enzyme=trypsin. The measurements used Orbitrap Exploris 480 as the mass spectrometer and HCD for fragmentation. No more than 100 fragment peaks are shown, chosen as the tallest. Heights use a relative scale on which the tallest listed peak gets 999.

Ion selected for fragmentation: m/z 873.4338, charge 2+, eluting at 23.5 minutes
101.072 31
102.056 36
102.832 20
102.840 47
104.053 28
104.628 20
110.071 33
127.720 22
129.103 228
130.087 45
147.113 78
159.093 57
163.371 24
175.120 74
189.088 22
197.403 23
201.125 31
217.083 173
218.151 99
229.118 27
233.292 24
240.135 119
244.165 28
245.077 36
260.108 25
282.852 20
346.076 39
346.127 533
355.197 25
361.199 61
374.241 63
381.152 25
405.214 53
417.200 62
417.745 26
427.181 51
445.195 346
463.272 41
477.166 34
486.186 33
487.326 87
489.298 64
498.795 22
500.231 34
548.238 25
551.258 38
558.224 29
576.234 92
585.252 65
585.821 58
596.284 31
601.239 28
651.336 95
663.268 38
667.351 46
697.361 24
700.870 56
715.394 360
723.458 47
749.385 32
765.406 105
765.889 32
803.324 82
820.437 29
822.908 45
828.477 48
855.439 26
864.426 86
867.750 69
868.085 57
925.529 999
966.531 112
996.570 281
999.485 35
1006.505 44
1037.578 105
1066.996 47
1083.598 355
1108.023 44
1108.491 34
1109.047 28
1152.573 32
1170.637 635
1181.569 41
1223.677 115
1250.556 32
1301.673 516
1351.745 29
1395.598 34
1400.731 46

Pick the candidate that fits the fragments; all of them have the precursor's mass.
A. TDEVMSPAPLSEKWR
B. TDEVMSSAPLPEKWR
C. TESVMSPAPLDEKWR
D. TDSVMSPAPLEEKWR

Best fit: B

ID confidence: secure, 99%
Annotation:
y7: 925.529
y10: 1170.637
b3: 346.127
y11: 1301.673
y5: 715.394
y9: 1083.598
b4: 445.195
y8: 996.570
b2: 217.083
y13++: 765.406
y11++: 651.336
b5: 576.234
precursor-H2O++: 864.426
b8-H2O: 803.324
y1: 175.120
y3: 489.298
a4: 417.200
y2: 361.199
y10++: 585.821
immonium W: 159.093
y12++: 700.870
b4-H2O: 427.181
y6: 828.477
y12: 1400.731
y14++: 822.908
y7++: 463.272
b6: 663.268
immonium E: 102.056
int. DE: 245.077
int. EV-CO: 201.125
b5-H2O: 558.224
immonium M: 104.053
int. EV: 229.118
int. PEK: 355.197
a5: 548.238
a2: 189.088
Another precursor seems to contribute: EKFSEKNESGMQWADQHVIGVAK [z=3] - y1 147.113, y2 218.151, y4 374.241, b3 405.214, y5 487.326, y7 723.458, b6 749.385, y10 1037.578